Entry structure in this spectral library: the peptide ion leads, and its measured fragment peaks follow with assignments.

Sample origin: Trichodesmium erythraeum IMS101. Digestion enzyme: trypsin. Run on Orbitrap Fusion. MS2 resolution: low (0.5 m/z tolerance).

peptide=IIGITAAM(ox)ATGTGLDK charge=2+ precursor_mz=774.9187
171.05|16.1
185.11|23.8
199.15|100.0 a2
200.15|18.4
216.08|27.5
226.13|14.5
227.13|56.9 b2
244.12|36.0
255.14|18.7
262.14|16.8 y2
272.20|44.5
284.15|66.4 b3
285.15|15.6
327.09|16.5
343.21|15.9
345.19|16.3
357.15|16.1 y3-H2O
369.29|19.5 a4
375.17|16.8 y3
403.20|16.7
410.20|17.1
426.15|16.0
432.21|26.1 y4
438.25|14.1
517.24|32.7
533.27|14.9 y5
566.39|15.4
590.22|48.7 y6
591.34|16.9 y6 isotope
646.21|45.7
647.28|16.7
648.25|15.1
691.29|62.7 y7
708.29|22.4
733.54|14.5
745.32|42.7
746.30|39.7
747.36|16.6
762.32|39.9 y8
845.34|33.5
846.35|16.2
858.42|44.5 b9
859.32|22.1 b9 isotope
909.35|41.4 y9
916.41|33.3
917.34|17.5
980.43|37.6 y10
987.46|48.0
988.42|28.0
1038.55|13.6
1051.49|33.3 y11
1088.49|55.2
1089.45|33.1
1101.48|35.4
1102.52|22.6
1103.47|14.2
1152.44|40.7 y12
1153.47|13.5 y12 isotope
1202.58|27.7
1203.68|16.6
1258.55|29.0
1259.60|17.6
1303.55|15.7
1322.62|15.3 y14
Reliability: firm, 99%

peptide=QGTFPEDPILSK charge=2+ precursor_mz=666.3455
130.24|20.5
136.15|41.5
147.15|28.7 y1
155.09|34.9
175.14|37.2
185.14|19.7
199.07|17.7
200.18|18.5
201.13|20.7
215.18|18.2
216.13|19.1 y2-H2O
219.12|45.5
221.07|22.6
227.15|18.5
233.12|20.3
234.16|35.5 y2
235.13|17.6
247.12|17.6
269.09|27.8 b3-H2O
270.12|29.9 b3-NH3
274.14|35.9
275.13|17.8
276.21|17.5
284.06|22.0
287.15|21.8 b3
324.19|25.8
340.95|18.9
342.16|49.0
347.20|31.6 y3
351.09|17.4
355.03|24.1
358.13|19.3
359.02|34.0
363.22|21.5
371.19|33.9
372.12|28.6
381.11|21.8
388.18|17.2
389.14|32.8
392.21|22.1
399.18|22.7
411.17|17.4
439.26|20.8
449.74|34.6 y8 2+
450.24|24.1
524.25|24.1
552.24|36.0
557.36|100.0 y5
558.38|37.5 y5 isotope
589.30|20.0
590.23|17.2
632.31|17.8 a6
637.34|25.4
648.23|19.1
717.37|26.8
737.40|18.6
752.36|18.2
757.29|40.2 b7-H2O
818.36|77.9
819.42|20.7
825.46|26.6
898.44|80.2 y8
899.38|56.7 y8 isotope
1045.41|19.9 y9
Reliability: firm, 99%

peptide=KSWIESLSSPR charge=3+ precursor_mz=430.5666
129.05|7.0
136.06|39.1
147.04|7.4
173.10|8.9
175.13|15.4 y1
198.03|12.5 b2-H2O
199.10|7.1
211.03|7.7
227.31|5.6
242.00|9.4
243.02|10.2
244.08|16.1
255.15|14.9 y2-NH3
256.20|5.6
259.64|6.7
260.00|24.7
260.59|6.3
260.98|30.3
265.10|7.0
272.19|11.4 y2
294.42|8.9
320.06|5.9
327.11|5.5
332.83|9.1
343.14|9.0
345.00|6.4
352.12|6.1
353.05|9.3
355.13|5.4
359.07|18.4 y3
366.06|10.8 b6 2+
370.01|12.4
384.17|10.8 b3-H2O
385.12|5.9
394.05|11.1
396.15|7.1
402.18|7.8 b3
402.74|8.8
411.23|8.3
411.63|6.9
412.04|100.0
412.42|11.9
413.06|56.8
415.12|7.0
417.21|5.5
419.16|7.8
426.19|9.2
441.25|11.4
446.17|69.0 y4
447.22|28.9 y4 isotope
460.14|5.7
473.20|5.9
488.25|9.9
489.57|7.2
509.21|5.9
516.22|8.4
533.19|5.4
539.23|5.6
554.21|11.1
559.28|11.0 y5
581.35|5.8 y10 2+
589.23|6.0
646.32|21.8 y6
731.38|9.0 b6
Reliability: firm, 99%

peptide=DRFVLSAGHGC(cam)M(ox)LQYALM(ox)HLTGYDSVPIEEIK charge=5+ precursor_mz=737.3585
136.13|15.5 immonium Y
183.16|15.1
211.17|8.4
260.18|11.1 y2
340.15|10.6
364.66|32.1 y6 2+
365.21|16.0
372.18|8.4 y3-NH3
469.26|40.4
470.20|10.0
500.28|11.3 b4-H2O or y4-H2O
518.26|25.0 y4 or b4
519.26|10.3
582.27|15.1
586.80|7.8
600.74|16.9 b11 2+
601.22|13.4
631.36|21.5 y5 or b5
632.35|10.0
642.32|8.0
674.27|18.1 b12 2+
674.81|19.6
675.31|8.6
716.86|8.8
728.41|100.0 y6
729.37|54.4 y6 isotope
730.35|14.8
730.80|13.9 b13 2+
731.34|20.5
731.88|11.7
740.94|7.5 b19 3+
763.89|7.6
778.76|9.3
789.35|7.6 b7
794.89|21.0 b14 2+
795.32|18.0
795.77|16.0
806.50|8.7
809.91|8.5
810.34|8.0
831.44|11.0
846.38|14.4 b8
847.39|10.1 b8 isotope
855.23|12.9
876.31|12.8
876.80|15.2
877.34|10.0
879.84|7.7
902.83|16.1
903.42|10.3
911.88|9.6
912.41|14.8 b16 2+
912.90|7.8
918.21|8.0
925.64|10.4
926.16|13.9
947.37|7.9
969.40|7.8
983.45|8.2 b9
984.43|8.7
1005.51|21.0
1010.42|9.8
1042.40|11.5
1042.88|7.8
Reliability: firm, 99%

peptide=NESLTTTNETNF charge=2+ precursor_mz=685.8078
136.07|16.6
166.06|38.1 y1
173.14|14.7
185.09|22.9
199.07|24.0
216.03|73.4 a2
217.09|15.6
221.10|14.7
226.10|19.2 b2-H2O
227.07|23.0 b2-NH3
244.12|100.0 b2
245.14|19.8
246.03|24.6
263.10|37.2 y2-NH3
280.11|27.2 y2
282.00|14.8
284.08|15.2
285.14|16.7
296.14|24.7
302.10|18.6
313.12|81.4 b3-H2O
314.14|21.6
327.13|22.7
328.12|24.4
331.13|35.8 b3
341.09|17.9
345.15|28.8
356.07|16.7
365.08|15.1
383.17|15.3
402.07|15.3
425.17|15.5
426.16|34.1 b4-H2O
427.12|18.2
428.15|15.6
429.02|20.1
430.10|16.8
441.27|18.0
444.14|21.6 b4
448.14|15.6
457.19|21.6
459.14|16.4
460.20|15.3
487.16|15.0
500.22|18.2
509.07|18.9
512.21|18.0
519.33|23.5
526.08|22.2
529.25|18.7
531.21|19.2
545.27|19.0 b5
547.22|15.4
560.17|15.6
573.06|15.6
575.14|16.5
585.05|22.5
628.10|14.8
639.20|20.0
694.23|21.9
729.29|16.1 b7-H2O
756.29|14.9
792.43|18.3
895.44|18.4
Reliability: firm, 99%